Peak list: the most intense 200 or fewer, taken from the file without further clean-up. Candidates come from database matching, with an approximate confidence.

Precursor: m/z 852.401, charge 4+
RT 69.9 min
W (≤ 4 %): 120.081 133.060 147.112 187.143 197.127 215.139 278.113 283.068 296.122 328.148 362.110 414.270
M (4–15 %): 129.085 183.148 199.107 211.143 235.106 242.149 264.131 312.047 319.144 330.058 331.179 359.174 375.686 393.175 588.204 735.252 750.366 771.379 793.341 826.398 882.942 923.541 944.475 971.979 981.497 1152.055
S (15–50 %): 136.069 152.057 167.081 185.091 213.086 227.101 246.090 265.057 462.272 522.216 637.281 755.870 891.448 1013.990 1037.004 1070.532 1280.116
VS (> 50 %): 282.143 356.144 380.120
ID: GGMIQTAEQYQFLHHTLALYAGQLPEEPS(ph)P
Assignment confidence: 90%
Modified residues: phosphorylation on S29
Calculated monoisotopic mass: 3405.5741 Da
Cleavages seen: 9 of 29
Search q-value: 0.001
Protein's organism: Homo sapiens
Precursor neutral mass: 3405.575 Da
Order not fixed by the main ion series: G1-M3, Q5-A18, A21-Q23, P25-E27, S29-P30
Annotation: 380.120 y3, 282.143 y3-H3PO4, 356.144 internal PEE, 265.057 y2-H2O, 637.281 y6-H3PO4, 246.090 b3, 227.101 internal PE, 1070.532 b19²⁺, 1013.990 b18²⁺, 1280.116 b23²⁺, 891.448 b24³⁺, 185.091 y2-H3PO4, 735.252 y6, 199.107 internal PE-CO, 331.179 a4, 750.366 y7-H3PO4, 1152.055 b20²⁺, 359.174 b4, 211.143 internal LP, 242.149 internal IQ, 183.148 internal LP-CO, 235.106 internal YA, 120.081 F immonium, 362.110 y3-H2O, 197.127 internal TL-H2O, 187.143 internal TL-CO, 283.068 y2, 215.139 internal TL

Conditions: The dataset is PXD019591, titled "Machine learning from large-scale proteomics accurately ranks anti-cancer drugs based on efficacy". The sample was obtained from Homo sapiens. Urea lysis, trypsin digestion, Oasis HLB desalting, TiO2 phosphopeptide enrichment; LC-MS/MS on Dionex UltiMate 3000 with Q Exactive Plus, 60 min gradient, data-dependent HCD acquisition. Sample conditions: material: cancer cell line. Proteolysis: trypsin. What were the spectra measured on? Q Exactive Plus.